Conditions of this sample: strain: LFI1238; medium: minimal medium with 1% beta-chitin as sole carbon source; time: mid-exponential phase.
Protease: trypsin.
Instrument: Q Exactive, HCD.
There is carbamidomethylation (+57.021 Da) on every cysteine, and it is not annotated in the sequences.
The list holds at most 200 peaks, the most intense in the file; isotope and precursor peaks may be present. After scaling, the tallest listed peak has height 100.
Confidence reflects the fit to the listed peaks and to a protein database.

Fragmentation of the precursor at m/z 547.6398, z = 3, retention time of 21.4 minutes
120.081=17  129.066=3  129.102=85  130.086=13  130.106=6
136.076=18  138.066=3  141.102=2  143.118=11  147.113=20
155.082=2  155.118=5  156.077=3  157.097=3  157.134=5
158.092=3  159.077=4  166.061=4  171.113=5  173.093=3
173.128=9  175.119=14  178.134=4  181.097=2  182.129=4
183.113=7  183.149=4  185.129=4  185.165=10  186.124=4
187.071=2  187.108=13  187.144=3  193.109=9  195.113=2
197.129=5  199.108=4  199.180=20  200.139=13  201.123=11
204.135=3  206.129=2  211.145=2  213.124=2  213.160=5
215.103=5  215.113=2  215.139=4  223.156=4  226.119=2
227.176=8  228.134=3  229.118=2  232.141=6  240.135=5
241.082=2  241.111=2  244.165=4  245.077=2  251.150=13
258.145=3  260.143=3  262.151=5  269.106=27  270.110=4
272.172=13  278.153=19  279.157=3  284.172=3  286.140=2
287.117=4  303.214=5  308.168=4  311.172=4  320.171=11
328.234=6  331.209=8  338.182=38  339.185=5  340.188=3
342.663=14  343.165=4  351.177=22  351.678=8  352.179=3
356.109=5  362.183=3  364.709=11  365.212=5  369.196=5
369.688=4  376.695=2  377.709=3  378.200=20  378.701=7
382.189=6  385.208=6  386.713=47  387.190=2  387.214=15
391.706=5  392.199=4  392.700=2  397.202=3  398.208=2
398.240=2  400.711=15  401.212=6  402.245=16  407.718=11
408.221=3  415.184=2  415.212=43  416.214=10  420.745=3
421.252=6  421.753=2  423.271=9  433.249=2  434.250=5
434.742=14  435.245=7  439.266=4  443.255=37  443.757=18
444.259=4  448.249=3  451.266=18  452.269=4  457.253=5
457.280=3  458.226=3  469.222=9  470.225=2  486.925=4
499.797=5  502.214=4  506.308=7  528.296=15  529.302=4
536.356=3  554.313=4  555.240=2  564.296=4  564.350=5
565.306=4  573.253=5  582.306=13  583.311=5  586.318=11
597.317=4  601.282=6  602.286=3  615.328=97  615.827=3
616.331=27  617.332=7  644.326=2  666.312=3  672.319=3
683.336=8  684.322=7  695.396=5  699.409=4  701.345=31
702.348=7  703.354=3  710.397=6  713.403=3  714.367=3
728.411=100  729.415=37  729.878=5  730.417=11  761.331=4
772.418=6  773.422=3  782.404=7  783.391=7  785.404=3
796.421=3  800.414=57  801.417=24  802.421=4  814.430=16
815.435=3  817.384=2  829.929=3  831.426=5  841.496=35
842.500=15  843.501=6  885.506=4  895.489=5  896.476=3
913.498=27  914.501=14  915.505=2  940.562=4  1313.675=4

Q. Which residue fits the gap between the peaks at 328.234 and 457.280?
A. They sit 129.046 apart, and that matches glutamate (E) (residue mass 129.043).

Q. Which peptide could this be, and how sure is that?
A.
1. KAKEEDVLLSLHMK	99%

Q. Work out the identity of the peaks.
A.
129.102  y1-H2O
130.086  y1-NH3
130.106  y1-H2O iso1
147.113  y1
173.128  LS-CO internal
182.129  b2-H2O
183.113  b2-NH3
185.165  VL-CO internal
187.108  DV-CO internal
199.180  LL-CO internal
200.139  b2
201.123  LS internal
213.160  VL internal
215.103  DV internal
223.156  LH-CO internal
227.176  LL internal
240.135  KE-H2O internal
241.111  HM-CO internal
245.077  ED internal
251.150  LH internal
258.145  KE internal
260.143  y2-H2O
269.106  HM internal
270.110  HM internal iso1
278.153  y2
279.157  y2 iso1
308.168  y5^2
320.171  SLH-H2O internal
328.234  b3
338.182  SLH internal
339.185  SLH internal iso1
342.663  b6-NH3^2
343.165  b6-NH3^2 iso1
351.177  b6^2
351.678  b6^2 iso1
352.179  b6^2 iso2
364.709  y6^2
365.212  y6^2 iso1
382.189  LHM internal
387.190  KEE internal
391.706  b7-H2O^2
392.199  b7-NH3^2
392.700  b7-NH3^2 iso1
397.202  y3-H2O
398.208  y3-H2O iso1
400.711  b7^2
401.212  b7^2 iso1
415.212  y3
416.214  y3 iso1
421.252  y7^2
421.753  y7^2 iso1
439.266  b4-H2O
448.249  b8-H2O^2
451.266  LSLH internal
452.269  LSLH internal iso1
457.253  b8^2
457.280  b4
458.226  AKEE internal
469.222  SLHM internal
470.225  SLHM internal iso1
502.214  KEED internal
528.296  y4
529.302  y4 iso1
586.318  b5
597.317  y5-H2O
615.328  y5
616.331  y5 iso1
617.332  y5 iso2
683.336  b6-H2O
684.322  b6-NH3
701.345  b6
702.348  b6 iso1
703.354  b6 iso2
710.397  y6-H2O
728.411  y6
729.415  y6 iso1
730.417  y6 iso2
772.418  a7
773.422  a7 iso1
782.404  b7-H2O
783.391  b7-NH3
800.414  b7
801.417  b7 iso1
802.421  b7 iso2
841.496  y7
842.500  y7 iso1
843.501  y7 iso2
885.506  a8
895.489  b8-H2O
896.476  b8-NH3
913.498  b8
914.501  b8 iso1
915.505  b8 iso2
940.562  y8
1313.675  y11

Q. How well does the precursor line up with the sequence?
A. The theoretical value, m/z 547.6395, yields a relative error of +0.5 ppm.

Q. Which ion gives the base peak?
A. mz=728.411; ion=y6; description=the last 6 residues (LSLHMK), charge 1+

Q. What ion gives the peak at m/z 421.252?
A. Ion: y7^2. m/z: 421.252. Corresponds to the last 7 residues (LLSLHMK), charge 2+.